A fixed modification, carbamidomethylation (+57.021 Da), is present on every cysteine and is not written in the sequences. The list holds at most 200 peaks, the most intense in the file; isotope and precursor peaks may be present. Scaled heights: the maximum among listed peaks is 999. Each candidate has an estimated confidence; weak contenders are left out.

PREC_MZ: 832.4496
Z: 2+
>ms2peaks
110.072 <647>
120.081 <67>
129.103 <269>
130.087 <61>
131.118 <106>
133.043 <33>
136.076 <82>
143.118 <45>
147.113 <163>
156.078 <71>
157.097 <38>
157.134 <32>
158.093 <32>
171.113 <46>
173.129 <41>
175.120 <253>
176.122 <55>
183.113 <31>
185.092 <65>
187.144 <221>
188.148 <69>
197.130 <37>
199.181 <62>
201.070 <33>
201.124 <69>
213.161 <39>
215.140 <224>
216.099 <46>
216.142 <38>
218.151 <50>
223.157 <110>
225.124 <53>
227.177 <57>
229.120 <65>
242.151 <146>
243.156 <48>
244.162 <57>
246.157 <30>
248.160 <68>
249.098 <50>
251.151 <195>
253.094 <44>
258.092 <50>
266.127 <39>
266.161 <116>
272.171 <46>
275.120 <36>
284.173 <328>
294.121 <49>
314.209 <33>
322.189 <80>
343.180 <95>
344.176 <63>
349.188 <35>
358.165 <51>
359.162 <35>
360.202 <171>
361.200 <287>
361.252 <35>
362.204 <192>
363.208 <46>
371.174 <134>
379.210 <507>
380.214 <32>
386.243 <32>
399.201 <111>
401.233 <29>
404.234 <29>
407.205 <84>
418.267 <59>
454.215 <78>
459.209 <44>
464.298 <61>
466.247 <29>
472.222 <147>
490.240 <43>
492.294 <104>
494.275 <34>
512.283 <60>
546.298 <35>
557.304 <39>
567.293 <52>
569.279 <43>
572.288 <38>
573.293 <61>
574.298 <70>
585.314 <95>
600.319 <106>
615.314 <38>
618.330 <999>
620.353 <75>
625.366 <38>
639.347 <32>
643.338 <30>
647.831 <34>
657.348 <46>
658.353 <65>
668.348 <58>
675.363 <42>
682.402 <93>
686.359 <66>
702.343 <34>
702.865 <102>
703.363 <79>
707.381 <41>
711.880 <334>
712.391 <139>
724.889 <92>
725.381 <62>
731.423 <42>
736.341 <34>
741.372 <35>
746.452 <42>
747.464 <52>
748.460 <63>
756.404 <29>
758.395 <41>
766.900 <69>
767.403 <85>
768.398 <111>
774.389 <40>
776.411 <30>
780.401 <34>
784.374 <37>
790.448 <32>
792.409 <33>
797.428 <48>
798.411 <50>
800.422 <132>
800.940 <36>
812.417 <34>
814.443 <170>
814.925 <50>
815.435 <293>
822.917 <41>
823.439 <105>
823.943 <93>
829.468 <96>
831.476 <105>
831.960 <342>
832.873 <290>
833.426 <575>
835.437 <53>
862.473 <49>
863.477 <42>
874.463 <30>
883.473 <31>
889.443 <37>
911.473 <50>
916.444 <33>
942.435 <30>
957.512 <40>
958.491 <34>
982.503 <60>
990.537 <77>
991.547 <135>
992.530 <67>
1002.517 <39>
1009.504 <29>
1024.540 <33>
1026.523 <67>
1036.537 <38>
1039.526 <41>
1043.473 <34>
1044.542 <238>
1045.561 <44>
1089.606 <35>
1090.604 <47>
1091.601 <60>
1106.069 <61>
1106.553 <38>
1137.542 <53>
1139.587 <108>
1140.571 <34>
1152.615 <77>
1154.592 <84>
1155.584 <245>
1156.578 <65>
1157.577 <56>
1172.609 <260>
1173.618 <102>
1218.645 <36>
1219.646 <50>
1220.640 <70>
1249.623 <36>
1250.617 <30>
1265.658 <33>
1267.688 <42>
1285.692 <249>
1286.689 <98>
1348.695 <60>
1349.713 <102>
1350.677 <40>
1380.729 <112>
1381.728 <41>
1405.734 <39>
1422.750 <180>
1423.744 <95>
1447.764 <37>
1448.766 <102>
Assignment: IQHLQSQFGLLDHK (99%)
Modifications: none; Molecular formula: C75H118N22O21; Monoisotopic mass: 1662.8842 Da; Precursor mass error: +0.3 ppm; Explained intensity: 39%; Protein: Angiopoietin-related protein 4 (ANGPTL4, Q9BY76); Species: Homo sapiens; Residues whose order the peaks leave open: I1-Q2
Fragment matches:
| m/z | ion |
|---|---|
| 110.072 | imm H |
| 120.081 | imm F |
| 129.103 | y1-H2O |
| 130.087 | y1-NH3 |
| 143.118 | internal GL-CO |
| 147.113 | y1 |
| 171.113 | internal GL |
| 199.181 | internal LL-CO |
| 201.124 | internal LD-CO |
| 216.099 | internal QS |
| 223.157 | internal HL-CO |
| 225.124 | b2-NH3 |
| 227.177 | internal LL |
| 229.120 | internal LD |
| 242.151 | b2 |
| 243.156 | b2 13C |
| 251.151 | internal HL |
| 253.094 | internal DH |
| 266.127 | internal QH |
| 266.161 | y2-H2O |
| 284.173 | y2 |
| 361.200 | b3-H2O |
| 379.210 | b3 |
| 380.214 | b3 13C |
| 399.201 | y3 |
| 464.298 | a4 |
| 492.294 | b4 |
| 494.275 | y4-H2O |
| 512.283 | y4 |
| 620.353 | b5 |
| 625.366 | y5 |
| 707.381 | b6 |
| 711.880 | y12++ |
| 766.900 | y13-H2O++ |
| 767.403 | y13-NH3++ |
| 823.439 | precursor-H2O++ |
| 823.943 | precursor-H2O++ 13C |
| 829.468 | y7 |
| 835.437 | b7 |
| 957.512 | y8 |
| 982.503 | b8 |
| 1039.526 | b9 |
| 1044.542 | y9 |
| 1152.615 | b10 |
| 1154.592 | y10-H2O |
| 1155.584 | y10-NH3 |
| 1156.578 | y10-NH3 13C |
| 1157.577 | y10-NH3 13C2 |
| 1172.609 | y10 |
| 1173.618 | y10 13C |
| 1267.688 | y11-H2O |
| 1285.692 | y11 |
| 1286.689 | y11 13C |
| 1380.729 | b12 |
| 1381.728 | b12 13C |
| 1405.734 | y12-NH3 |
| 1422.750 | y12 |
| 1423.744 | y12 13C |

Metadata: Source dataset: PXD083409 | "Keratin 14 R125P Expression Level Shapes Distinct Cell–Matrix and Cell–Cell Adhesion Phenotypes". Biological source: Homo sapiens. Sample conditions: material: integrin adhesion complexes from keratinocytes; time: 72 h culture; extract: DTBP-crosslinked integrin adhesion complex isolation, in-gel trypsin digestion. Digestion protease: trypsin. Data acquired on Q Exactive HF.